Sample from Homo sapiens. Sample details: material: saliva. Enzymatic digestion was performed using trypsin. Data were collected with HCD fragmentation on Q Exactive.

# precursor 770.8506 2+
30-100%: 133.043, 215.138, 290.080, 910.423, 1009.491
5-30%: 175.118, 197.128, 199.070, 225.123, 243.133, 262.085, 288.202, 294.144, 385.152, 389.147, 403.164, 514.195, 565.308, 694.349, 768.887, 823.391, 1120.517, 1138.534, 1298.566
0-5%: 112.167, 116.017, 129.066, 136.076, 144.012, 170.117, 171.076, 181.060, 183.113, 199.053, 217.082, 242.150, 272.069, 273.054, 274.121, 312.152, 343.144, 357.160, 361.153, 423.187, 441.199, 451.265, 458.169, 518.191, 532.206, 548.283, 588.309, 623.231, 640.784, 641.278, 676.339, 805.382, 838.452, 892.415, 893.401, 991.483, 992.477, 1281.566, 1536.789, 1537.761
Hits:
1. EIC(cam)EVSEENYIR, 99%
Error: -0.6 ppm
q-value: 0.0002
From protein: Transcobalamin-1 (TCN1, P20061)
Residues the ladder does not order: E1-I2
Matched peaks: 910.423 y7, 1009.491 y8, 290.080 internal-C(cam)E, 215.138 a2, 133.043 immonium C(cam), 1138.534 y9, 1298.566 y10, 385.152 b3-H2O, 823.391 y6, 199.070 internal-SE-H2O, 694.349 y5, 175.118 y1, 262.085 internal-C(cam)E-CO, 565.308 y4, 389.147 internal-C(cam)EV, 403.164 b3, 514.195 b4-H2O, 243.133 b2, 225.123 b2-H2O, 288.202 y2, 1120.517 y9-H2O, 451.265 y3, 892.415 y7-H2O, 893.401 y7-NH3, 532.206 b4, 272.069 internal-C(cam)E-H2O, 991.483 y8-H2O, 548.283 y4-NH3, 274.121 internal-IC(cam), 805.382 y6-H2O, 676.339 y5-H2O, 217.082 internal-SE, 641.278 y10-NH3^2, 640.784 y10-H2O^2, 136.076 immonium Y